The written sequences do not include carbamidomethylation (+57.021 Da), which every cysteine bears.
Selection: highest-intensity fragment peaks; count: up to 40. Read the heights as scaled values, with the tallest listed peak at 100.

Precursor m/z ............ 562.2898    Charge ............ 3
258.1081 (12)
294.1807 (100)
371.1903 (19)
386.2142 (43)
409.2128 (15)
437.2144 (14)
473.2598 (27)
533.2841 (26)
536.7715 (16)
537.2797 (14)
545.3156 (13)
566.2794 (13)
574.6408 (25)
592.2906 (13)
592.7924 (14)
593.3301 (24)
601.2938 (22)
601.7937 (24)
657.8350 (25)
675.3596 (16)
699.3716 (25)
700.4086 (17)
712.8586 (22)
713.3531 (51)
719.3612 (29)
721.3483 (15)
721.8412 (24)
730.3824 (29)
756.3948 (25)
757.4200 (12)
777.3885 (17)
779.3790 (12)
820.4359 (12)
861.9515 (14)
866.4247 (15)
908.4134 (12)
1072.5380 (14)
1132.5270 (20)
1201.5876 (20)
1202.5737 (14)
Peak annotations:
ion	m/z
y2 +FK	294.1807
y3 +D	409.2128
y5 +AL	593.3301
y6 +H	730.3824
y9 +DNL	1072.5380
y9^2	536.7715
y10 +E	1201.5876
y10^2	601.2938
y11^2 +L	657.8350
b3 +LEQ	371.1903
y6-NH3	713.3531
y10-H2O^2	592.2906
y12-H2O^2	712.8586
y13-H2O^2	777.3885
EQ internal	258.1081
HALD internal	437.2144
y10-H2O^2 M+1	592.7924
y10^2 M+1	601.7937
First choice: LEQLEDNLHALDFK
Certainty: firm, 99%
Modified residues: none | Formula: C75H117N19O25 | Theoretical neutral mass: 1683.8468 Da | Precursor error: +0.5 ppm | Share of listed intensity explained: 52% | Observed mass: 1683.848 Da | Stretches of unproven order: L1-Q3, D6-L8, A10-L11, F13-K14

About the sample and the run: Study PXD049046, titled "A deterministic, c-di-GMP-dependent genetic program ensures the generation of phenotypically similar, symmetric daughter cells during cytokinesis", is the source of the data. This one is from Myxococcus xanthus. Experimental condition: material: cells; treatment: biotin 100 µM and cephalexin 35 µg/ml; time: 4 h; medium: 1% CTT liquid medium; extract: streptavidin enrichment of biotinylated proteins, on-bead tryptic digest. The proteins were cleaved with trypsin. These are HCD spectra acquired on Orbitrap Exploris 480.